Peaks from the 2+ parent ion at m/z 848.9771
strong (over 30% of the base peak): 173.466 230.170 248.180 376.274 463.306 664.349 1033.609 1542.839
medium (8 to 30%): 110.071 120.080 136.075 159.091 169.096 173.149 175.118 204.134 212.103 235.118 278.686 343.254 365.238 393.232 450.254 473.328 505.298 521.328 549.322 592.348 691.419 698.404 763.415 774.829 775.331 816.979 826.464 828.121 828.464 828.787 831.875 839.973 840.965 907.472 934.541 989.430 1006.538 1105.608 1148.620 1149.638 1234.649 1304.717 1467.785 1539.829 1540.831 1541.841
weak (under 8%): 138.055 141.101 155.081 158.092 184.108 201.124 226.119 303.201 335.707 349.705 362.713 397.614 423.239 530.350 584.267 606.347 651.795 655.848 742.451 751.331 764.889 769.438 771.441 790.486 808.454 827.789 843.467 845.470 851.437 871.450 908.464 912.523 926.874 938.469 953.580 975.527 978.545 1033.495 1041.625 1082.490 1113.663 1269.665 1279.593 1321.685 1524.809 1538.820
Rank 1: (tmt)-YGVDVSGVVESK(tmt)
Posterior probability: 99%
Molecular formula: C70[13C]8H127N15[15N]2O24; Error: -3.1 ppm; Explained intensity: 40%; From protein: Ribokinase (CTHT_0030580, G0S3T6); Residues: 97-108; Protein's organism: Chaetomium thermophilum; Stretches of unproven order: S6-G7
Fragment assignments:
230.170 tag ion
664.349 b4
376.274 y1
463.306 y2
1033.609 y8
934.541 y7
1006.538 b8
393.232 b1
592.348 y3
763.415 b5
839.973 prec-H2O++
450.254 b2
691.419 y4
549.322 b3
1304.717 y11
365.238 a1
1105.608 b9
1234.649 b10
136.075 immonium Y
521.328 a3
907.472 b7
1321.685 b11
790.486 y5
978.545 a8

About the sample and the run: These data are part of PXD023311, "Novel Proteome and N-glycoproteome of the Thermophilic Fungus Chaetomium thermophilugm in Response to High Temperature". Species sampled: Thermochaetoides thermophila. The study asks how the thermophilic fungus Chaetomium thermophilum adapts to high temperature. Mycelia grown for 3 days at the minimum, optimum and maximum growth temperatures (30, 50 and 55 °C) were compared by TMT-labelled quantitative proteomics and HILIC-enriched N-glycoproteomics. Recorded for this sample: strain: CGMCC 3.17990; material: mycelium; medium: CCM medium; time: 3 days growth; temperature: 30, 50 and 55 °C mixed in one TMT set; fraction: 17. Proteins were subjected to digestion with trypsin. Which instrument and fragmentation? Q Exactive Plus and HCD.